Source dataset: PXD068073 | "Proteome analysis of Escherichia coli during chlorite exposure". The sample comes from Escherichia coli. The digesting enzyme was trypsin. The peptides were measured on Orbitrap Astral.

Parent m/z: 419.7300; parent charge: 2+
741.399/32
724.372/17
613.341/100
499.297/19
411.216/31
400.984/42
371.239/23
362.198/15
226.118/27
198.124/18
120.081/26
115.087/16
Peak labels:
  371.239 y3
  499.297 y5
  613.341 y6
  741.399 y7
  226.118 b2
  724.372 y7-NH3
  198.124 a2
  411.216 precursor-NH3^2
Plausible peptides:
  PQNGAPVR (prob. 99%)
Mods: none
Molecular formula: C35H59N13O11
Calculated monoisotopic mass: 837.4457 Da
Explained intensity: 73%
Bonds covered: 4 of 7
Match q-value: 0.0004
Organism: Escherichia coli
Observed mass: 837.445 Da
Specificity: one end was not made by the enzyme
Order not shown by the fragments: G4-A5, P6-R8